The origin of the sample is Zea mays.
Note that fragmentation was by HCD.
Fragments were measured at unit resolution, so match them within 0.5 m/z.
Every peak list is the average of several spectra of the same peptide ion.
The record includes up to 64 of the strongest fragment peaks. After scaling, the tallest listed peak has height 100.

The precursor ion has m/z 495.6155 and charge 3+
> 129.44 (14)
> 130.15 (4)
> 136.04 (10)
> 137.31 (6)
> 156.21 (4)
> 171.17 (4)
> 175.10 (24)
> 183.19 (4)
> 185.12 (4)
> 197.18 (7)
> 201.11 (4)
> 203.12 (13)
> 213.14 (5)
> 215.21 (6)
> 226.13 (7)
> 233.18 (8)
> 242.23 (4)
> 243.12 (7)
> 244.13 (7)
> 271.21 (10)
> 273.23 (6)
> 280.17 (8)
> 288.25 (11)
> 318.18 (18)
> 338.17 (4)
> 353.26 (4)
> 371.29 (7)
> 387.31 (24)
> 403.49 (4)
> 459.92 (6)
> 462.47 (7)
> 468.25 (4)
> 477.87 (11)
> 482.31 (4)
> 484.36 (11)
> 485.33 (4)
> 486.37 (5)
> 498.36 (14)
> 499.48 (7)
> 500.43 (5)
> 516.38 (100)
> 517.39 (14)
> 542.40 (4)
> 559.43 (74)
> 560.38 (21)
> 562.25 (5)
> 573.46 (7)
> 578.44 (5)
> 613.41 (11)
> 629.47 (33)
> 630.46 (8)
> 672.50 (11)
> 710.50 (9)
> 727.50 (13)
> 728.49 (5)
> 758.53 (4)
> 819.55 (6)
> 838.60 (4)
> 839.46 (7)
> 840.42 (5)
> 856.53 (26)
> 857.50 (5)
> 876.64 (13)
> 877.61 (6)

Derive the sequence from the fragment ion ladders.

Charge 3+ and m/z 495.6155 put the neutral mass of the precursor at 1483.825 Da.

Stepping through the y ions from the C-terminus, beginning from water plus a proton (19.018):
y1 175.10: +156.08 = R
y2 288.25: +113.15 = L/I
y3 387.31: +99.06 = V
y4 516.38: +129.07 = E
y5 629.47: +113.09 = L/I
y6 758.53: +129.06 = E
The last y ion falls 726.30 short of MH+, which corresponds to a stretch that the mass alone does not identify

b ladder, read from the N-terminal end, beginning with a proton (1.007):
b2 242.23: +241.22 = a gap, perhaps K/Q + L/I
b3 371.29: +129.06 = E
b4 484.36: +113.07 = L/I
b5 613.41: +129.05 = E
b6 727.50: +114.09 = N
b7 856.53: +129.03 = E

Reading, N- to C-terminus: [gap 241.22]ELENELEVLR (unresolved stretches are given as masses). I and L are not distinguished.

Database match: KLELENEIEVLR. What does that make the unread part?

- KL: calculated 241.179, observed 241.22
Peptide mass: 1483.825 Da (calculated).

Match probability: 0.99
Fragment ions:
  175.10 y(1)+
  242.23 b(2)+
  271.21 y(2)-NH3+
  288.25 y(2)+
  353.26 b(3)-H2O+
  371.29 b(3)+
  387.31 y(3)+
  484.36 b(4)+
  498.36 y(4)-H2O+
  516.38 y(4)+
  517.39 y(4)+ isotope
  613.41 b(5)+
  629.47 y(5)+
  630.46 y(5)+ isotope
  727.50 b(6)+
  728.49 b(6)+ isotope
  758.53 y(6)+
  856.53 b(7)+
  857.50 b(7)+ isotope